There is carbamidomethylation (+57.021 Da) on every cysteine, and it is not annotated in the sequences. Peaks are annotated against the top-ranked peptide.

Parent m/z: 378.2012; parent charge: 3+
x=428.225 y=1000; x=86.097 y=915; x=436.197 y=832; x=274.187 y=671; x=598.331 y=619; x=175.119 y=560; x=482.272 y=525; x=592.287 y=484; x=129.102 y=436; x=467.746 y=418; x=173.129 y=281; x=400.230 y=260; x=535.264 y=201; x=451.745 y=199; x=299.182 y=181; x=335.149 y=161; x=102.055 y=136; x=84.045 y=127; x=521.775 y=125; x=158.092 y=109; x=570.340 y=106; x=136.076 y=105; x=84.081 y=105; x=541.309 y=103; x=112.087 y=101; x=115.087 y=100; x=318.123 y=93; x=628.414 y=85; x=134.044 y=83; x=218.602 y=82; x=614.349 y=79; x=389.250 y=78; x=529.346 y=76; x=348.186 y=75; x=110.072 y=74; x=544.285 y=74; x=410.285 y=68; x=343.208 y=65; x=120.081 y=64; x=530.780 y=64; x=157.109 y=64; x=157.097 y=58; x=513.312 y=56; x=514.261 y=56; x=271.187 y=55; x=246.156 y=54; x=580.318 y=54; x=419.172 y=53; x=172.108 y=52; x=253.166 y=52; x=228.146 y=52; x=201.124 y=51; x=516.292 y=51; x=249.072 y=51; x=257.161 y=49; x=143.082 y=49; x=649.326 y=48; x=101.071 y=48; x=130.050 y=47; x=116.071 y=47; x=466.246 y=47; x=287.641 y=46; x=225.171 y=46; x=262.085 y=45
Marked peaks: 175.119 y_1 | 335.149 y_2 | 436.197 y_3 | 218.602 y_3^2+ | 535.264 y_4 | 592.287 y_5 | 228.146 b_2 | 299.182 b_3 | 428.225 b_4 | 541.309 b_5 | 598.331 b_6 | 157.109 y_1-18 | 158.092 y_1-17 | 318.123 y_2-17 | 419.172 y_3-17 | 287.641 y_5-18^2+ | 580.318 b_6-18 | 271.187 a_3 | 400.230 a_4 | 513.312 a_5 | 115.087 int. AA-28 | 129.102 int. GV-28 | 143.082 int. AA | 157.097 int. GV | 173.129 int. VT-28 | 201.124 int. VT | 262.085 int. TC | 84.045 imm E-18 | 86.097 imm L/I | 102.055 imm E | 112.087 imm R-17
Best hit: RAAELGVTCR [0.99]
Mods: only the fixed ones | Molecular formula: C45H81N17O15S | Bonds covered: 8 of 9 | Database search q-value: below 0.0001 | Protein match: Glycosyl transferase (FRAAL1901, Q0RPI0) | Protein positions: 274-283 | Organism: Frankia alni | Residues whose order the peaks leave open: R1-A2

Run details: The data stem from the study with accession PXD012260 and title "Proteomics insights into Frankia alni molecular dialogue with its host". Organism of origin: Frankia alni ACN14a. Sample details: strain: ACN14a. Peptides were produced with trypsin as the protease. Data were collected on Q Exactive.